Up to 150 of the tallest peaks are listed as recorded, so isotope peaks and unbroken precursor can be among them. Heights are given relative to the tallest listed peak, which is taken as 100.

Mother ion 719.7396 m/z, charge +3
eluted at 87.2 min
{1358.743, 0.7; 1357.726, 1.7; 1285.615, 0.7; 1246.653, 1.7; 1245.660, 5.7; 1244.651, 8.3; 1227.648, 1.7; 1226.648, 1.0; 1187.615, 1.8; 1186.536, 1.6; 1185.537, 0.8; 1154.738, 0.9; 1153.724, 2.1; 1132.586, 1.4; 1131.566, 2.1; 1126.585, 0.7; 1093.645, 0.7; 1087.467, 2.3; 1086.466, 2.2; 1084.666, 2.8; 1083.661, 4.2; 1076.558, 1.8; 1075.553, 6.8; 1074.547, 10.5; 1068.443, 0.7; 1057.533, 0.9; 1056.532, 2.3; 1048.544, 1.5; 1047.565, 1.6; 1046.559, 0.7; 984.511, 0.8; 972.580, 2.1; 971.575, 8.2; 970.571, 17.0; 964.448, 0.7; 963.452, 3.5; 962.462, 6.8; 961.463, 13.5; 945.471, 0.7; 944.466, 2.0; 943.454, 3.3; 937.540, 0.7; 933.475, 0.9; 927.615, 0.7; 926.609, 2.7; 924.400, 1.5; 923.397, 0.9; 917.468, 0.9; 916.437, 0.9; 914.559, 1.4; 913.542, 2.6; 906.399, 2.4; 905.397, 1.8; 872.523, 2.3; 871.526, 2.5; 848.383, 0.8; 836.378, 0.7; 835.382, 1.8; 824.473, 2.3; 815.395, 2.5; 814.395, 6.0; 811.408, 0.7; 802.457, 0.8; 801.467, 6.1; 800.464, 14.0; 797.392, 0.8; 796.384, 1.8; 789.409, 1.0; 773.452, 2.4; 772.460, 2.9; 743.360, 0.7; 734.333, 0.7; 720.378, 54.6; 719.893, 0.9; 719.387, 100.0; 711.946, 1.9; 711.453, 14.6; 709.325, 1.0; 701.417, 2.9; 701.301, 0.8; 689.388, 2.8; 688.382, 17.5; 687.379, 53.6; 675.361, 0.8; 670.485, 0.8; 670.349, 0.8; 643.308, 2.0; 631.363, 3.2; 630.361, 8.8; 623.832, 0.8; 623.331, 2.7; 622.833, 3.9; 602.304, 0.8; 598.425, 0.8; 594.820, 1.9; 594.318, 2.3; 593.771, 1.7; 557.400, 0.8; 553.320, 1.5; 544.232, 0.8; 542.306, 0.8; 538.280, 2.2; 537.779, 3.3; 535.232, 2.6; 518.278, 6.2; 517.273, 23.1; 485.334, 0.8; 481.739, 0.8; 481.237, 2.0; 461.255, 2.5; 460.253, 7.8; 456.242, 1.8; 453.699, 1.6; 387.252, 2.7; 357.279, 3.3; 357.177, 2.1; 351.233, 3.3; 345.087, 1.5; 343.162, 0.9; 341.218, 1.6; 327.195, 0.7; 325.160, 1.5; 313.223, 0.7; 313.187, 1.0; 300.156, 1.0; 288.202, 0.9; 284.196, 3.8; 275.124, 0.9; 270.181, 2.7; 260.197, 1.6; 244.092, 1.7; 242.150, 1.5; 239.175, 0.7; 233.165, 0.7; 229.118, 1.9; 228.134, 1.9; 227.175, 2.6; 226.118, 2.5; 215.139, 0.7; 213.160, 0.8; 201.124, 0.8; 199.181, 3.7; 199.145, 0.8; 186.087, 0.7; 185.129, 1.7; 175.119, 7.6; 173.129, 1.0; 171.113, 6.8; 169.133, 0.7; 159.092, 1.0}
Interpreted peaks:
175.119 → y(1) +R
460.253 → y(4) +GVE
517.273 → y(5) +G
630.361 → y(6) +L
687.379 → y(7) +G
800.464 → y(8) +L
913.542 → y(9) +L
970.571 → y(10) +G
1083.661 → y(11) +I
171.113 → b(2) +LG
228.134 → b(3) +G
357.177 → b(4) +E
456.242 → b(5) +V
743.360 → b(8) +SEA
814.395 → b(9) +A
961.463 → b(10) +F
1074.547 → b(11) +I
1244.651 → b(13) +IG
1357.726 → b(14) +L
670.349 → y(7)-NH3
796.384 → b(9)-H2O
943.454 → b(10)-H2O
1056.532 → b(11)-H2O
1226.648 → b(13)-H2O
933.475 → a(10)
1046.559 → a(11)
199.181 → internal II-CO
201.124 → internal EV-CO
227.175 → internal II
229.118 → internal EV
244.092 → internal GGE
284.196 → internal IIG
341.218 → internal GLLG
343.162 → internal GGEV
461.255 → y(4)+i
518.278 → y(5)+i
631.363 → y(6)+i
688.382 → y(7)+i
689.388 → y(7)+2i
797.392 → b(9)-H2O+i
801.467 → y(8)+i
802.457 → y(8)+2i
815.395 → b(9)+i
914.559 → y(9)+i
944.466 → b(10)-H2O+i
945.471 → b(10)-H2O+2i
962.462 → b(10)+i
963.452 → b(10)+2i
964.448 → b(10)+3i
971.575 → y(10)+i
972.580 → y(10)+2i
1057.533 → b(11)-H2O+i
1075.553 → b(11)+i
1076.558 → b(11)+2i
1084.666 → y(11)+i
1245.660 → b(13)+i
1246.653 → b(13)+2i
1358.743 → b(14)+i
Match: LGGEVSEAAFIIGLLGLGGVER, confident, 99%
Mods: none
Molecular formula: C97H161N25O30
Theoretical neutral mass: 2156.1841 Da
Precursor error: +6.0 ppm
Share of listed intensity explained: 51%
Bonds covered: 16 of 21
Measured neutral mass: 2156.197 Da
Stretches of unproven order: L1-G2, S6-A8, G19-E21

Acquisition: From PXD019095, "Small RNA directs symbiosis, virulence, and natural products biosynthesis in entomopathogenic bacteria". Taxon: Photorhabdus laumondii. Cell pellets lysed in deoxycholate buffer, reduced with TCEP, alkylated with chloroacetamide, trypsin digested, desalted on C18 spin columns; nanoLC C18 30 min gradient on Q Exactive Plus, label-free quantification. Proteins were proteolysed with trypsin.